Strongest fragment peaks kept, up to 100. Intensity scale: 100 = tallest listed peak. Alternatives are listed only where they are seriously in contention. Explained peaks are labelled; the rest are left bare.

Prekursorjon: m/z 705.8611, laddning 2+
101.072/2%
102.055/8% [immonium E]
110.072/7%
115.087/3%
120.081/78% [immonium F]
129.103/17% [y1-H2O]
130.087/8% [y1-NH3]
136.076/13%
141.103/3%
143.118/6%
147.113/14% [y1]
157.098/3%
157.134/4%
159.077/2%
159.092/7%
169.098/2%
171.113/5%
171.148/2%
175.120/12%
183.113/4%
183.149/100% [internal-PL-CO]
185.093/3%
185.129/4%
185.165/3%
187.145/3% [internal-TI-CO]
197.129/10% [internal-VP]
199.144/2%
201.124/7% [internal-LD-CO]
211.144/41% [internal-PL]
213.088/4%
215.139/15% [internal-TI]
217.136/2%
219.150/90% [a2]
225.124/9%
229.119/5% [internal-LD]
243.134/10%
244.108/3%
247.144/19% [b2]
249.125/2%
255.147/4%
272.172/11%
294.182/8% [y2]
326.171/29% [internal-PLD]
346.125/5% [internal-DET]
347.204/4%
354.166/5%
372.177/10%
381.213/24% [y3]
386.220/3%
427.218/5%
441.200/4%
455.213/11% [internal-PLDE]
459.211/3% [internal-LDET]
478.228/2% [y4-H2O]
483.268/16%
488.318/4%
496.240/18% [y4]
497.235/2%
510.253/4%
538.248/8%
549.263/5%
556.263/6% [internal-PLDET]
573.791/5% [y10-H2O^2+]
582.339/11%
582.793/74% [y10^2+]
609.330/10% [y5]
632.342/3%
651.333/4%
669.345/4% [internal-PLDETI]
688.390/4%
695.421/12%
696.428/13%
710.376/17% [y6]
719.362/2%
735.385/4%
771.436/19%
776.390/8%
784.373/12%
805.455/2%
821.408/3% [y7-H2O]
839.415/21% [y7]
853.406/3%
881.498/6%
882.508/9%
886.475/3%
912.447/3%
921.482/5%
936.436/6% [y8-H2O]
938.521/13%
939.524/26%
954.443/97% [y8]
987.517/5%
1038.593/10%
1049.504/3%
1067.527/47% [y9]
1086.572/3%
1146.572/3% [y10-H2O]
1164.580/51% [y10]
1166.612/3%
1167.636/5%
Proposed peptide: FVPLDETIDSFK - confident, 99%
Modifications: none
Molecular formula: C66H99N13O21
Precursor mass error: -0.1 ppm
Share of listed intensity explained: 69%
Backbone bonds with an ion: 10 of 11
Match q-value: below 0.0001
Protein match: ATP synthase subunit beta (atpD, Q0RDB4)
Position in protein: 437-448
Organism: Frankia alni
Neutral mass: 1409.708 Da

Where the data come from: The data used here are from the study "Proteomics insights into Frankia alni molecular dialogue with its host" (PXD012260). The biological material was derived from Frankia alni ACN14a. Recorded for this sample: strain: ACN14a. Peptides were produced with trypsin as the protease. Measurements were performed with Q Exactive as the instrument.